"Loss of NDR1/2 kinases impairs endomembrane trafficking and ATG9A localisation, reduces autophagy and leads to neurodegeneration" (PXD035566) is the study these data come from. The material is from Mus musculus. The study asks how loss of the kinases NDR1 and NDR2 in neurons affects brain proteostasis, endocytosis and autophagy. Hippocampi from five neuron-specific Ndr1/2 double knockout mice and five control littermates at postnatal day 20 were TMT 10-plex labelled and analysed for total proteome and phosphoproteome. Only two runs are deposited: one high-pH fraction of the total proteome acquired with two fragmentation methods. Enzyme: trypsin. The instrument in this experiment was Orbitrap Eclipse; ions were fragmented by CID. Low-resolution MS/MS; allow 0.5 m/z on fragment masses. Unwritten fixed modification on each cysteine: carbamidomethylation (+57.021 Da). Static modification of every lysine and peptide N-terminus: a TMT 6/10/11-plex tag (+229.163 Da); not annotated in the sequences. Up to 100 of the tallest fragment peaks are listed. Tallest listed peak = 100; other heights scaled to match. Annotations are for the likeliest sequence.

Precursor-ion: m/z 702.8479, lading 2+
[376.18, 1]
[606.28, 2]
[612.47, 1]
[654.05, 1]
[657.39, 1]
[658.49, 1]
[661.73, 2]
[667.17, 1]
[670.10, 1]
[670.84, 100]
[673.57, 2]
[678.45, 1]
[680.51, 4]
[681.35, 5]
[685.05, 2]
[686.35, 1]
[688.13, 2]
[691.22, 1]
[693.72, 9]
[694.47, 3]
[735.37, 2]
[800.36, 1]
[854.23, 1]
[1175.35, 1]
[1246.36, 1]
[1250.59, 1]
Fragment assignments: 693.72 -> precursor-18(2+)
Sequences that fit:
1) SCEEFM(ox)K, probability 90%
Theoretical neutral mass: 1403.6831 Da | Protein: Calbindin (Calb1, P12658) | Position in protein: 99-105 | Species: Mus musculus | Measured neutral mass: 1403.681 Da